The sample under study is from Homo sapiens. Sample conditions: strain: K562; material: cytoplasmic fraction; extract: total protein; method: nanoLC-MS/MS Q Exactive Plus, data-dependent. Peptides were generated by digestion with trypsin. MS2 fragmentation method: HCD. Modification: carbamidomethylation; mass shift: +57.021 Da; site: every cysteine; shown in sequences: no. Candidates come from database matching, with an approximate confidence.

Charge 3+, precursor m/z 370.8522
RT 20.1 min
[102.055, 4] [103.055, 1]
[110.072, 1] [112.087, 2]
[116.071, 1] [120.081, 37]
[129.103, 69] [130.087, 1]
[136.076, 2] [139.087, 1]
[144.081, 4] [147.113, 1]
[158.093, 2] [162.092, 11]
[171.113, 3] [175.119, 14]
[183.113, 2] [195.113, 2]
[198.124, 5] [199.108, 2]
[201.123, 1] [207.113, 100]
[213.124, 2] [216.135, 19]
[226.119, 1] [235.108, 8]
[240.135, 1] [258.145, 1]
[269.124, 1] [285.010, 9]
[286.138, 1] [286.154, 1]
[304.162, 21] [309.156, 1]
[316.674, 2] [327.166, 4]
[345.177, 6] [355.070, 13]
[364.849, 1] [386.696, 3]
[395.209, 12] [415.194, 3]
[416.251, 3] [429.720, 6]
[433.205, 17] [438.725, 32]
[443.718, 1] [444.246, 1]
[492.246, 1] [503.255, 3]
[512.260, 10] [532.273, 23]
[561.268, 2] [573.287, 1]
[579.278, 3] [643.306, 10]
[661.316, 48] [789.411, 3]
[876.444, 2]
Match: SFSKEVEER
Est. probability: 99%
Next best: -
Precursor mass error: -0.5 ppm
Explained intensity: 75%
From protein: Eukaryotic translation initiation factor 4 gamma 1 (EIF4G1, Q04637)
Position in protein: 1185-1193
Precursor neutral mass: 1109.535 Da
Residues whose order the peaks leave open: none
Peak identities:
* 102.06 = immonium E
* 112.09 = immonium R-NH3
* 120.08 = immonium F
* 158.09 = y1-NH3
* 175.12 = y1
* 198.12 = int. SK-H2O
* 207.11 = a2
* 216.14 = int. SK
* 235.11 = b2
* 240.14 = int. KE-H2O
* 258.15 = int. KE
* 286.15 = y2-H2O
* 304.16 = y2
* 327.17 = int. SKE-H2O
* 345.18 = int. SKE
* 364.85 = precursor-H2O^3+
* 386.70 = y6-NH3^2+
* 395.21 = y6^2+
* 415.19 = y3-H2O
* 429.72 = y7-H2O^2+
* 433.21 = y3
* 438.73 = y7^2+
* 444.25 = int. SKEV
* 492.25 = int. FSKE
* 503.26 = y8-H2O^2+
* 512.26 = y8^2+
* 532.27 = y4
* 561.27 = b5-H2O
* 579.28 = b5
* 643.31 = y5-H2O
* 661.32 = y5
* 789.41 = y6
* 876.44 = y7